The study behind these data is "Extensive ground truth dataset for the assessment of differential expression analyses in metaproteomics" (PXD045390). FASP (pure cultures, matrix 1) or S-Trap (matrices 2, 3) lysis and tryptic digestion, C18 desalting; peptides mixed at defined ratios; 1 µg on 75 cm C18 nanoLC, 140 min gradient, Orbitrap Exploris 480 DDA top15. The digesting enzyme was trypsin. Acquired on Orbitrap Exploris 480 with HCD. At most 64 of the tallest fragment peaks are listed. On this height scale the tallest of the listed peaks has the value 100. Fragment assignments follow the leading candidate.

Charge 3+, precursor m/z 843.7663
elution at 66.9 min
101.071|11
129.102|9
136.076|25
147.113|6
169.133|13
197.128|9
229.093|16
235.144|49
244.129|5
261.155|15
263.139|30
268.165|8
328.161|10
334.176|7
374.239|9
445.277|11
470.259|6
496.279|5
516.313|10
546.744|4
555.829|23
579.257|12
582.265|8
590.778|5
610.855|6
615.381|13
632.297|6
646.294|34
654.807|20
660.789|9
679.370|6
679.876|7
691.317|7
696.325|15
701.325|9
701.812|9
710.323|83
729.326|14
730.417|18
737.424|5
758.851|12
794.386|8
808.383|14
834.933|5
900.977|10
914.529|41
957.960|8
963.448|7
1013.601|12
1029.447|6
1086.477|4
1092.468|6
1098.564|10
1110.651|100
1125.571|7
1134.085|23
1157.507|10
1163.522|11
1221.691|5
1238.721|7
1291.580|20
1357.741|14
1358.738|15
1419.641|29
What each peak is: 101.071 [imm(Q)], 129.102 [y1-H2O], 136.076 [imm(Y)], 147.113 [y1], 169.133 [internal-PV-CO], 197.128 [internal-PV], 235.144 [a2], 244.129 [y2-NH3], 261.155 [y2], 263.139 [b2], 268.165 [internal-PVA], 328.161 [internal-AQQ], 334.176 [b3], 374.239 [y3], 445.277 [y4], 496.279 [internal-PVALD], 516.313 [y5], 546.744 [b10(2+)], 555.829 [y11(2+)], 582.265 [b11(2+)], 610.855 [y12-H2O(2+)], 615.381 [y6], 646.294 [b12(2+)], 691.317 [internal-PHEAQQ], 701.325 [b13-H2O(2+)], 701.812 [b13-NH3(2+)], 710.323 [b13(2+)], 729.326 [b7], 758.851 [b14(2+)], 808.383 [b15(2+)], 900.977 [y17(2+)], 914.529 [y9], 957.960 [b18(2+)], 963.448 [b9], 1013.601 [y10], 1098.564 [y21(2+)], 1110.651 [y11], 1125.571 [y22-NH3(2+)], 1134.085 [y22(2+)], 1163.522 [b11], 1221.691 [y12-NH3], 1238.721 [y12], 1291.580 [b12], 1419.641 [b13]
Top hit: VYAGSNHPHEAQQPVALDVAALNK
Probability correct: 0.99
Modifications: none | Precursor mass error: -0.0 ppm | Bond coverage: 16 of 23 | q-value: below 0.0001 | From protein: Large ribosomal subunit protein uL13 (rplM, Q1MIP2) | Residues: 125-148 | Species: Rhizobium johnstonii | Observed mass: 2528.277 Da